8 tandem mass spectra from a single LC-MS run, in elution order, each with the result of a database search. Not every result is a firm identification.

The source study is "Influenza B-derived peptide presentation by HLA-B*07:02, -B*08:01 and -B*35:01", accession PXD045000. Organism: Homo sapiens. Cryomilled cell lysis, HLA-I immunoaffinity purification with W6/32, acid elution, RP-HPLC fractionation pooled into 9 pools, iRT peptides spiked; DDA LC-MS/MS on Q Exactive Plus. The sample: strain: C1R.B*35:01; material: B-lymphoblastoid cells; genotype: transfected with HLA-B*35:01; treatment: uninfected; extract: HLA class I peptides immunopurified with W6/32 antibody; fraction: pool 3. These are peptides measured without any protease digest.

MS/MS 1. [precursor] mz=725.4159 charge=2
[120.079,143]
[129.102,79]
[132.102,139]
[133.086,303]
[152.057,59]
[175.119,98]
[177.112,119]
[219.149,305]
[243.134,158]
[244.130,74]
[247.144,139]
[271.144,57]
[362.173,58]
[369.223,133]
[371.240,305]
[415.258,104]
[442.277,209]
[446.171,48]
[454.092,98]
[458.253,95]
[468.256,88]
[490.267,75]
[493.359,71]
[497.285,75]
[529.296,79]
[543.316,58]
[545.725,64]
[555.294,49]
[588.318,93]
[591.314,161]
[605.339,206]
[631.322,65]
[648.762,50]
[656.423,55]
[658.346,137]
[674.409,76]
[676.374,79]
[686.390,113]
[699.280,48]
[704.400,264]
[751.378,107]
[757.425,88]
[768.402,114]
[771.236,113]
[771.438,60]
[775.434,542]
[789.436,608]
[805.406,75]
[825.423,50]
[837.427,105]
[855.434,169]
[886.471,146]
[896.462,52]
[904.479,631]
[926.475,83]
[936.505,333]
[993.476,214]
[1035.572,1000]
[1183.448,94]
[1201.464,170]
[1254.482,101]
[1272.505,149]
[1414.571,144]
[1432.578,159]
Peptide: unassigned

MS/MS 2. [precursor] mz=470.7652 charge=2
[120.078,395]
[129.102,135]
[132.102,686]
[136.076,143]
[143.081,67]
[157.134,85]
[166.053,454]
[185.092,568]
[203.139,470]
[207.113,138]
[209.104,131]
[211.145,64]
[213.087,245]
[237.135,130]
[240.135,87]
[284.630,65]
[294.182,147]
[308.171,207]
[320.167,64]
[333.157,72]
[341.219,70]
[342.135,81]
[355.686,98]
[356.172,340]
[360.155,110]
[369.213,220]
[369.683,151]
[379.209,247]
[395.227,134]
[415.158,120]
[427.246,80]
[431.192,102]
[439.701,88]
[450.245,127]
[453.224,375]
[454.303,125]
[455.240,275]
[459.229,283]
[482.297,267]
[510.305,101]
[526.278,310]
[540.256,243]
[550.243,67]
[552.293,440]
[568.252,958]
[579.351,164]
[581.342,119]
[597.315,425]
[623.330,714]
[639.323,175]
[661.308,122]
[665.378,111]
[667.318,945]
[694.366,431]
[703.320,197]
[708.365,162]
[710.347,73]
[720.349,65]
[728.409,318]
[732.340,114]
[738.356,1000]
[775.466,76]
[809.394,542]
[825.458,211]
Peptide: LPSALPPVM(+15.99) - strong, 90%
Chemical formula: C43H73N9O12S
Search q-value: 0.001
Residues the ladder does not order: L1-P2, S3-A4, P7-V8
Ions assigned:
[120.078,395] "?"
[129.102,135] "?"
[132.102,686] "?"
[136.076,143] "?"
[143.081,67] "?"
[157.134,85] "?"
[166.053,454] "y1"
[185.092,568] "?"
[203.139,470] "?"
[207.113,138] "?"
[209.104,131] "?"
[211.145,64] "b2"
[213.087,245] "?"
[237.135,130] "?"
[240.135,87] "?"
[284.630,65] "?"
[294.182,147] "?"
[308.171,207] "?"
[320.167,64] "?"
[333.157,72] "?"
[341.219,70] "a4"
[342.135,81] "?"
[355.686,98] "?"
[356.172,340] "?"
[360.155,110] "?"
[369.213,220] "b4"
[369.683,151] "?"
[379.209,247] "?"
[395.227,134] "y4-CH4SO"
[415.158,120] "?"
[427.246,80] "?"
[431.192,102] "?"
[439.701,88] "?"
[450.245,127] "?"
[453.224,375] "?"
[454.303,125] "a5"
[455.240,275] "?"
[459.229,283] "y4"
[482.297,267] "b5"
[510.305,101] "?"
[526.278,310] "?"
[540.256,243] "?"
[550.243,67] "?"
[552.293,440] "?"
[568.252,958] "?"
[579.351,164] "b6"
[581.342,119] "?"
[597.315,425] "?"
[623.330,714] "?"
[639.323,175] "?"
[661.308,122] "?"
[665.378,111] "?"
[667.318,945] "?"
[694.366,431] "?"
[703.320,197] "?"
[708.365,162] "?"
[710.347,73] "?"
[720.349,65] "?"
[728.409,318] "?"
[732.340,114] "?"
[738.356,1000] "?"
[775.466,76] "b8"
[809.394,542] "?"
[825.458,211] "?"
Further peaks fit a co-eluting peptide: DPFAHVAAL [z=2] - y1 132.10, y2 203.14, b2 213.09, b3 360.16, b4 431.19, y5 510.31, b5 568.25, y6 581.34, b6 667.32, y7 728.41, b7 738.36, b8 809.39, y8 825.46

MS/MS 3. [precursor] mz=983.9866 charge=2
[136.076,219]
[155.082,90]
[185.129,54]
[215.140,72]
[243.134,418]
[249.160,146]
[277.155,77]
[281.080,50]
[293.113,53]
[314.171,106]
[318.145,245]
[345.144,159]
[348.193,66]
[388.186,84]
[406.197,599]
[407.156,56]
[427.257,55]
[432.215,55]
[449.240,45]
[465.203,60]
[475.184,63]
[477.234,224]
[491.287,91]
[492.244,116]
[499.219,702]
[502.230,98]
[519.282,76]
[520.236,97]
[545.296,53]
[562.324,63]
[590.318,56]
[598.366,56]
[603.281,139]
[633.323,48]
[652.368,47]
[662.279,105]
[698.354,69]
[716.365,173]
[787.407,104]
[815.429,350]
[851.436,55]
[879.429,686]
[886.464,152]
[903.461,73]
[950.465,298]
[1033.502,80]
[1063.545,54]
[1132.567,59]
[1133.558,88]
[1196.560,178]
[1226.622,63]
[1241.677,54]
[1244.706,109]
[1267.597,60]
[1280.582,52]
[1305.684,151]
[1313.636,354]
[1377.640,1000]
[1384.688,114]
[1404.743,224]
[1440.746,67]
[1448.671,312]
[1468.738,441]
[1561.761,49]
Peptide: LEYIAPM(+15.99)TEKLYPGYY - very strong, 99%
Chemical formula: C94H135N17O27S
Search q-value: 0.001
Residues the ladder does not order: L1-E2, T8-E9, K10-L11, P13-G14
Ions assigned:
[136.076,219] "Y immonium"
[155.082,90] "internal PG"
[185.129,54] "internal IA"
[215.140,72] "a2"
[243.134,418] "b2"
[249.160,146] "internal YI-CO"
[277.155,77] "internal YI"
[281.080,50] "?"
[293.113,53] "internal EY"
[314.171,106] "?"
[318.145,245] "internal YPG"
[345.144,159] "y2"
[348.193,66] "internal YIA"
[388.186,84] "b3-H2O"
[406.197,599] "b3"
[407.156,56] "?"
[427.257,55] "?"
[432.215,55] "?"
[449.240,45] "?"
[465.203,60] "?"
[475.184,63] "internal PM(+15.99)TE"
[477.234,224] "internal EYIA"
[491.287,91] "a4"
[492.244,116] "?"
[499.219,702] "y4"
[502.230,98] "?"
[519.282,76] "b4"
[520.236,97] "?"
[545.296,53] "?"
[562.324,63] "a5"
[590.318,56] "b5"
[598.366,56] "?"
[603.281,139] "internal PM(+15.99)TEK"
[633.323,48] "?"
[652.368,47] "?"
[662.279,105] "y5"
[698.354,69] "?"
[716.365,173] "internal PM(+15.99)TEKL"
[787.407,104] "?"
[815.429,350] "?"
[851.436,55] "?"
[879.429,686] "?"
[886.464,152] "?"
[903.461,73] "y7"
[950.465,298] "?"
[1033.502,80] "?"
[1063.545,54] "?"
[1132.567,59] "?"
[1133.558,88] "y9"
[1196.560,178] "?"
[1226.622,63] "?"
[1241.677,54] "b11-CH4SO"
[1244.706,109] "?"
[1267.597,60] "?"
[1280.582,52] "y10"
[1305.684,151] "b11"
[1313.636,354] "y11-CH4SO"
[1377.640,1000] "y11"
[1384.688,114] "?"
[1404.743,224] "b12-CH4SO"
[1440.746,67] "a12"
[1448.671,312] "y12"
[1468.738,441] "b12"
[1561.761,49] "y13"

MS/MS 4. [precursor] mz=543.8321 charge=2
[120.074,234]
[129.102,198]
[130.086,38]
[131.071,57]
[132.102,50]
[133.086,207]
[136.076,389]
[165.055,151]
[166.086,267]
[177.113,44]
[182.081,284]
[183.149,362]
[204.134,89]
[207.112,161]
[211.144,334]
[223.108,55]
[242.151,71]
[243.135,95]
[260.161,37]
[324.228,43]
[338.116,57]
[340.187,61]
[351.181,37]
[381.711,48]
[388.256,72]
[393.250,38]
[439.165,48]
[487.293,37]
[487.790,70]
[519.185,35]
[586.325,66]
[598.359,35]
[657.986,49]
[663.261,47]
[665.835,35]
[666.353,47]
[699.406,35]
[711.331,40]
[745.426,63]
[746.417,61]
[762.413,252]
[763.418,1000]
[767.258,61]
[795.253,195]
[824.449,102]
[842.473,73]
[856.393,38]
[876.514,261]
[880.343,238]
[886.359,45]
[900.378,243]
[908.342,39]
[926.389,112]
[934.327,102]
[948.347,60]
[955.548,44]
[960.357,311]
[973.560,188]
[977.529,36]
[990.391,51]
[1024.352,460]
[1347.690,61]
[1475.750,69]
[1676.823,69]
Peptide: LPLEFVKQL - very strong, 99%
Chemical formula: C53H87N11O13
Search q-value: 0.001
Residues the ladder does not order: E4-V6
Ions assigned:
[120.074,234] "?"
[129.102,198] "?"
[130.086,38] "?"
[131.071,57] "?"
[132.102,50] "y1"
[133.086,207] "?"
[136.076,389] "?"
[165.055,151] "?"
[166.086,267] "?"
[177.113,44] "?"
[182.081,284] "?"
[183.149,362] "a2"
[204.134,89] "?"
[207.112,161] "?"
[211.144,334] "b2"
[223.108,55] "?"
[242.151,71] "y2-H2O"
[243.135,95] "y2-NH3"
[260.161,37] "y2"
[324.228,43] "b3"
[338.116,57] "?"
[340.187,61] "internal PLE"
[351.181,37] "?"
[381.711,48] "?"
[388.256,72] "y3"
[393.250,38] "?"
[439.165,48] "?"
[487.293,37] "y8²⁺"
[487.790,70] "?"
[519.185,35] "?"
[586.325,66] "internal PLEFV"
[598.359,35] "?"
[657.986,49] "?"
[663.261,47] "?"
[665.835,35] "?"
[666.353,47] "?"
[699.406,35] "b6"
[711.331,40] "?"
[745.426,63] "y6-H2O"
[746.417,61] "y6-NH3"
[762.413,252] "?"
[763.418,1000] "?"
[767.258,61] "?"
[795.253,195] "?"
[824.449,102] "?"
[842.473,73] "?"
[856.393,38] "?"
[876.514,261] "y7"
[880.343,238] "?"
[886.359,45] "?"
[900.378,243] "?"
[908.342,39] "?"
[926.389,112] "?"
[934.327,102] "?"
[948.347,60] "?"
[955.548,44] "b8"
[960.357,311] "?"
[973.560,188] "y8"
[977.529,36] "?"
[990.391,51] "?"
[1024.352,460] "?"
[1347.690,61] "?"
[1475.750,69] "?"
[1676.823,69] "?"

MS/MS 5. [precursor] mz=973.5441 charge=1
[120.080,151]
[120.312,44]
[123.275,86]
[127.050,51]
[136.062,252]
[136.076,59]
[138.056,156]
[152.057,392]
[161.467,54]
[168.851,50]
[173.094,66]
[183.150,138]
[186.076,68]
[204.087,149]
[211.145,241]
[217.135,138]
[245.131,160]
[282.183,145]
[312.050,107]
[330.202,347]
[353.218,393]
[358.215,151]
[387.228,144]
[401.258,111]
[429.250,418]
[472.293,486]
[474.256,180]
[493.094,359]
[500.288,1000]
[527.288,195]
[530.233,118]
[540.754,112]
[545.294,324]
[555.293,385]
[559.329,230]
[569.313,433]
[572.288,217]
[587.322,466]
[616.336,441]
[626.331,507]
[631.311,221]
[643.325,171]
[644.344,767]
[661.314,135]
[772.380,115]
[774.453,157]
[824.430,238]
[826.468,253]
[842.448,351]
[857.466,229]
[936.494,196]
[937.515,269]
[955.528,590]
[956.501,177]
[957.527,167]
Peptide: FPLAASGPTL - very strong, 99%
Chemical formula: C46H72N10O13
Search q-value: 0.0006
Residues the ladder does not order: P8-T9
Ions assigned:
[120.080,151] "F immonium"
[120.312,44] "?"
[123.275,86] "?"
[127.050,51] "?"
[136.062,252] "?"
[136.076,59] "?"
[138.056,156] "?"
[152.057,392] "?"
[161.467,54] "?"
[168.851,50] "?"
[173.094,66] "?"
[183.150,138] "internal PL-CO"
[186.076,68] "?"
[204.087,149] "?"
[211.145,241] "internal PL"
[217.135,138] "a2"
[245.131,160] "b2"
[282.183,145] "internal PLA"
[312.050,107] "?"
[330.202,347] "y3"
[353.218,393] "internal PLAA"
[358.215,151] "b3"
[387.228,144] "y4"
[401.258,111] "a4"
[429.250,418] "b4"
[472.293,486] "a5"
[474.256,180] "y5"
[493.094,359] "?"
[500.288,1000] "b5"
[527.288,195] "y6-H2O"
[530.233,118] "?"
[540.754,112] "?"
[545.294,324] "y6"
[555.293,385] "?"
[559.329,230] "a6"
[569.313,433] "b6-H2O"
[572.288,217] "?"
[587.322,466] "b6"
[616.336,441] "y7"
[626.331,507] "b7-H2O"
[631.311,221] "?"
[643.325,171] "?"
[644.344,767] "b7"
[661.314,135] "?"
[772.380,115] "?"
[774.453,157] "?"
[824.430,238] "b9-H2O"
[826.468,253] "y9"
[842.448,351] "b9"
[857.466,229] "?"
[936.494,196] "?"
[937.515,269] "?"
[955.528,590] "p-H2O"
[956.501,177] "p-NH3"
[957.527,167] "?"

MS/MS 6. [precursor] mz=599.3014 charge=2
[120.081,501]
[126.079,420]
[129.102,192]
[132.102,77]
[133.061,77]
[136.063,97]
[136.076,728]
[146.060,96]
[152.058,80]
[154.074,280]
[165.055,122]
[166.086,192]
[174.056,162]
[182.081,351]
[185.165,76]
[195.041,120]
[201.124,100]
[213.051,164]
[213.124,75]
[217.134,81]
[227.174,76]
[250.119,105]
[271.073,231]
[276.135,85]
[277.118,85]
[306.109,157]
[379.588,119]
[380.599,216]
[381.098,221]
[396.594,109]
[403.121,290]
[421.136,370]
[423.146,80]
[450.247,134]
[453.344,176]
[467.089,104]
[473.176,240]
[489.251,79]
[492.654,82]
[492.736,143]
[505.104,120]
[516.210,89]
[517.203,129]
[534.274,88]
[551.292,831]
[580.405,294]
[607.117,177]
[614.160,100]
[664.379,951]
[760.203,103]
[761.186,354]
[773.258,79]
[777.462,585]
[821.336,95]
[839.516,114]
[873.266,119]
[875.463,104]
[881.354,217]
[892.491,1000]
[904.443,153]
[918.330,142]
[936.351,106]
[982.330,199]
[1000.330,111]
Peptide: unassigned

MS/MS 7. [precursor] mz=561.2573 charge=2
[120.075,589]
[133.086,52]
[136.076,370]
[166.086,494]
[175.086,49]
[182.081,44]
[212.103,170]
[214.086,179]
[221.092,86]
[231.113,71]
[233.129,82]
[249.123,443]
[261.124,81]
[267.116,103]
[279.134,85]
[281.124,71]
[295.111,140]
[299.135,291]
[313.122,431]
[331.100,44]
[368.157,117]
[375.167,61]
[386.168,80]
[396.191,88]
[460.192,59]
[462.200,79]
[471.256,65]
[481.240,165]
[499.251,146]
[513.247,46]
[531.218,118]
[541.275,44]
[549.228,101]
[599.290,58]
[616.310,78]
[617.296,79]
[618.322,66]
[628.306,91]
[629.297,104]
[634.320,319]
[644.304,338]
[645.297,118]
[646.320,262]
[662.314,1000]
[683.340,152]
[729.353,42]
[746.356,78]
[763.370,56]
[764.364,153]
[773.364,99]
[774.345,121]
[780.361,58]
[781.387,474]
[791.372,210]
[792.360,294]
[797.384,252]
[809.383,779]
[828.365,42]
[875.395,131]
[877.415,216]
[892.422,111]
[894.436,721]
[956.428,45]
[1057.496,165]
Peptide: YPNSSLFM(+15.99)F - very strong, 99%
Chemical formula: C53H72N10O15S
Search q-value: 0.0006
Residues the ladder does not order: Y1-P2
Ions assigned:
[120.075,589] "?"
[133.086,52] "?"
[136.076,370] "Y immonium"
[166.086,494] "y1"
[175.086,49] "?"
[182.081,44] "?"
[212.103,170] "?"
[214.086,179] "?"
[221.092,86] "?"
[231.113,71] "?"
[233.129,82] "a2"
[249.123,443] "y2-CH4SO"
[261.124,81] "b2"
[267.116,103] "?"
[279.134,85] "?"
[281.124,71] "internal PNS-H2O"
[295.111,140] "y2-H2O"
[299.135,291] "internal PNS"
[313.122,431] "y2"
[331.100,44] "?"
[368.157,117] "?"
[375.167,61] "b3"
[386.168,80] "internal PNSS"
[396.191,88] "y3-CH4SO"
[460.192,59] "y3"
[462.200,79] "b4"
[471.256,65] "?"
[481.240,165] "?"
[499.251,146] "internal PNSSL"
[513.247,46] "?"
[531.218,118] "b5-H2O"
[541.275,44] "?"
[549.228,101] "b5"
[599.290,58] "?"
[616.310,78] "?"
[617.296,79] "?"
[618.322,66] "?"
[628.306,91] "?"
[629.297,104] "?"
[634.320,319] "a6"
[644.304,338] "b6-H2O"
[645.297,118] "?"
[646.320,262] "internal PNSSLF"
[662.314,1000] "b6"
[683.340,152] "y6-CH4SO"
[729.353,42] "?"
[746.356,78] "?"
[763.370,56] "?"
[764.364,153] "?"
[773.364,99] "?"
[774.345,121] "?"
[780.361,58] "?"
[781.387,474] "a7"
[791.372,210] "b7-H2O"
[792.360,294] "b7-NH3"
[797.384,252] "y7-CH4SO"
[809.383,779] "b7"
[828.365,42] "?"
[875.395,131] "?"
[877.415,216] "?"
[892.422,111] "b8-CH4SO"
[894.436,721] "y8-CH4SO"
[956.428,45] "?"
[1057.496,165] "?"

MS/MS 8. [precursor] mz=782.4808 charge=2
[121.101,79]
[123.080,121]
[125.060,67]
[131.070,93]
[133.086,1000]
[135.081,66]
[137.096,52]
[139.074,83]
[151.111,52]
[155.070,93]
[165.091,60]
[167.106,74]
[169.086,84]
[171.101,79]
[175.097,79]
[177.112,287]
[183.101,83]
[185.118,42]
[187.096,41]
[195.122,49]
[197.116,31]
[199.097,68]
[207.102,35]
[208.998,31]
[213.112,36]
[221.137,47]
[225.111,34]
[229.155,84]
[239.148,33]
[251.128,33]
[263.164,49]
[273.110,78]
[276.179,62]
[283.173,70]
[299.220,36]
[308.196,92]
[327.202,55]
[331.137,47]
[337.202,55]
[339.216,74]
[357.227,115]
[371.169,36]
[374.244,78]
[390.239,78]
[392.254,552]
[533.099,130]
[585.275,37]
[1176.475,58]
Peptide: no confident match